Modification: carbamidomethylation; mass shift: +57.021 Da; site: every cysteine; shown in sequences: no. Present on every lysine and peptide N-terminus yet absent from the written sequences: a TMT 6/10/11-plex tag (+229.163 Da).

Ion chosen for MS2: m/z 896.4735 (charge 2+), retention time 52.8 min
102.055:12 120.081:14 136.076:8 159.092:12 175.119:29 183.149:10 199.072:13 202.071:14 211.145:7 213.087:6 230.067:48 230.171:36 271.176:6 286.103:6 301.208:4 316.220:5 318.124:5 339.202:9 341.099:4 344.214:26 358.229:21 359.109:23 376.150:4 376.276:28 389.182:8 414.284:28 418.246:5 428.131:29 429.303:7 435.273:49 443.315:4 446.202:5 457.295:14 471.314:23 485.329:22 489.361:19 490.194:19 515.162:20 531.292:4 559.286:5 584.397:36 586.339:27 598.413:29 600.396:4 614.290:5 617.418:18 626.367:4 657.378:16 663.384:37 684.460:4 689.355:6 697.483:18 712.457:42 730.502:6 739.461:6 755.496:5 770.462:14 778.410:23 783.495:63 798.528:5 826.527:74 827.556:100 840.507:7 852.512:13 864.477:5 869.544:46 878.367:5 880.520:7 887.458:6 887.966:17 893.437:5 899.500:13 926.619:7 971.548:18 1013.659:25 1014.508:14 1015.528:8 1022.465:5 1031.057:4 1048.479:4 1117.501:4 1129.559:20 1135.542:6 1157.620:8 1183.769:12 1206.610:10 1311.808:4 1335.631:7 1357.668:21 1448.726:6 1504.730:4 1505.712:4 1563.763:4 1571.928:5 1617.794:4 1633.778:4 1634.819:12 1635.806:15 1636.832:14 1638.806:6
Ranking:
* NLEALEDDLDFLR	confident, 99%
Modified residues: only the fixed ones
Theoretical neutral mass: 1790.9253 Da
Precursor mass error: +4.0 ppm
Measured neutral mass: 1790.932 Da
Stretches of unproven order: L9-D10
Explained peaks: 175.119 [y1] | 435.273 [y3] | 663.384 [y5] | 778.410 [y6] | 893.437 [y7] | 1022.465 [y8] | 1206.610 [y10] | 1335.631 [y11] | 1448.726 [y12] | 344.214 [b1] | 457.295 [b2] | 586.339 [b3] | 657.378 [b4] | 770.462 [b5] | 899.500 [b6] | 1129.559 [b8] | 1357.668 [b10] | 1504.730 [b11] | 271.176 [y2-NH3] | 418.246 [y3-NH3] | 559.286 [y9-H2O(2+)] | 316.220 [a1] | 429.303 [a2] | 887.458 [prec-H2O(2+)] | 887.966 [prec-NH3(2+)] | 102.055 [E immonium] | 120.081 [F immonium] | 230.171 [cleaved tag]

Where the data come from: Biological source: Rattus norvegicus. Conditions of this sample: material: adenohypophysis; multiplexed conditions: negative control and GnRH (gonadorelin) treated. Proteins were subjected to digestion with trypsin. Fragment spectra were generated by HCD and measured on Q Exactive HF.